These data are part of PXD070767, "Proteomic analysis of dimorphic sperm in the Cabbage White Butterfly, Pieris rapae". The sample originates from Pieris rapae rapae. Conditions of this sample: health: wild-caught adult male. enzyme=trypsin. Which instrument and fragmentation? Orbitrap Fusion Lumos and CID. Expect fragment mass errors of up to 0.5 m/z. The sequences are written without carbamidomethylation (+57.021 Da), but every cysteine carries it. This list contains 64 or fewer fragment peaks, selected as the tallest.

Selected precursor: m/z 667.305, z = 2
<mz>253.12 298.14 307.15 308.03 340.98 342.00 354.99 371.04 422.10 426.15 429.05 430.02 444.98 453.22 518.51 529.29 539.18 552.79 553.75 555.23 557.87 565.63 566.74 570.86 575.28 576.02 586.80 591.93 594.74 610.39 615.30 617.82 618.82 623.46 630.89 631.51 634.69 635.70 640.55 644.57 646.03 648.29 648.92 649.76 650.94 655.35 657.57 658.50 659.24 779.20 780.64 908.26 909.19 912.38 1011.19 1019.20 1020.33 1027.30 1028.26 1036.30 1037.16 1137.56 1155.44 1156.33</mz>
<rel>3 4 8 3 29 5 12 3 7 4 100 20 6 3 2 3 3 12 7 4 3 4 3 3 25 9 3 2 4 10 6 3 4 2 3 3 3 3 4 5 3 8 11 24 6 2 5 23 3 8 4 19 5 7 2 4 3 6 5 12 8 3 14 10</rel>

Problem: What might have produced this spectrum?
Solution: LAIQENNEDKC
Estimated probability: 99%

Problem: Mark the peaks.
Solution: 307.15 -> y2+ | 422.10 -> y3+ | 779.20 -> y6+ | 908.26 -> y7+ | 1036.30 -> y8+ | 575.28 -> y9++ | 298.14 -> b3+ | 426.15 -> b4+ | 555.23 -> b5+ | 912.38 -> b8+ | 1027.30 -> b9+ | 1155.44 -> b10+ | 1137.56 -> b10-H2O+ | 658.50 -> p-H2O++ | 909.19 -> y7+ 13C | 1037.16 -> y8+ 13C | 1156.33 -> b10+ 13C

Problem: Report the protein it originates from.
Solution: Uncharacterized protein (PMACD_LOCUS8473, A0A821T6X0, Pieris macdunnoughi), residues 666 to 676.

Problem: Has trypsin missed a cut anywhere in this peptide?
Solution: The missed-cleavage count is 1, with no cut after K10.

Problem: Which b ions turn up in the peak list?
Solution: b3, b4, b5, b8, b9 and b10.